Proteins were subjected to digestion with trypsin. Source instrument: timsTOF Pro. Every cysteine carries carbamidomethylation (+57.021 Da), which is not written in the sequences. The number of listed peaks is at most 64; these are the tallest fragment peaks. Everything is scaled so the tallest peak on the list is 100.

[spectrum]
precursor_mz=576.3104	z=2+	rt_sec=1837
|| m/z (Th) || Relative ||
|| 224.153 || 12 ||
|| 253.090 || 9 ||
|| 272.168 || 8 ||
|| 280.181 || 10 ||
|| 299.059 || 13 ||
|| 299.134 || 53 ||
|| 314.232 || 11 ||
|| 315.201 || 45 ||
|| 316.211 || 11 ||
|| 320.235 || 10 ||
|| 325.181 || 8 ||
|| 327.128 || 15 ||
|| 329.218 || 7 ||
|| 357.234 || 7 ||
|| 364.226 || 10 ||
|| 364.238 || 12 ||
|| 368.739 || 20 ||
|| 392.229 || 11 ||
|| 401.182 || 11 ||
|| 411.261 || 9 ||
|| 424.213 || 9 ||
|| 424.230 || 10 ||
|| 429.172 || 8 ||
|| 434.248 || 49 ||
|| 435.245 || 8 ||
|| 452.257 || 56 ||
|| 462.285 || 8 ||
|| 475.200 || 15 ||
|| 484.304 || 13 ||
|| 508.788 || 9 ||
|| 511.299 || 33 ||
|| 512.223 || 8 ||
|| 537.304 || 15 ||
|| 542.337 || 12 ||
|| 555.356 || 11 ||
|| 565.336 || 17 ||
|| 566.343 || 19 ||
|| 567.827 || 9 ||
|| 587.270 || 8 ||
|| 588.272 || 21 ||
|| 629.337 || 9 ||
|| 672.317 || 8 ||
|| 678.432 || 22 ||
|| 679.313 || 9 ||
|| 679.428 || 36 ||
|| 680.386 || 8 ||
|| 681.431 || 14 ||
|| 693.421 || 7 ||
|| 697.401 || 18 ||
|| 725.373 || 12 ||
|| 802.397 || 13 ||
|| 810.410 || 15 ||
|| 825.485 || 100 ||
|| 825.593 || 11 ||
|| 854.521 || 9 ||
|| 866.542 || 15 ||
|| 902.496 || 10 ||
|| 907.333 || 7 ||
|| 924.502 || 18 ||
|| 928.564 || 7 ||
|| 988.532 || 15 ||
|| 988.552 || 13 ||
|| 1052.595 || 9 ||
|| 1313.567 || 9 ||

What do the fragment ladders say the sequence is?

The precursor's neutral mass is 1150.606 Da, given m/z 576.3104 and charge 2+.

In the y series, reading runs from the C-terminus and begins at water plus a proton (19.018):
y? 315.201: +296.183 = residues left unassigned
y? 452.257: +137.056 = H
y? 565.336: +113.079 = L/I
y? 678.432: +113.096 = L/I
y? 825.485: +147.053 = F
y? 988.552: +163.067 = Y
Whole peptide (MH+) minus the last y ion: 163.06 = Y

From a start of one proton (1.007), the b ions read from the N-terminal end:
b2 327.128: +326.121 = tentatively Y + Y
b4 587.270: +260.142 = a gap that could be F + L/I

Putting the steps together: YYFLLH<296.183>. This is not a full sequence. Each L may be isoleucine.

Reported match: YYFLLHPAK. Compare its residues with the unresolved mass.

The gap of 296.183 is PAK, calculated 296.185.
The whole peptide comes to 1150.618 Da, against 1150.606 measured.

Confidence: 99%
Peak labels: 299.134: a2 | 315.201: y3 | 327.128: b2 | 434.248: y4-18 | 452.257: y4 | 511.299: int(FLLH) | 537.304: int(YFLL) | 565.336: y5 | 587.270: b4 | 678.432: y6 | 825.485: y7 | 988.552: y8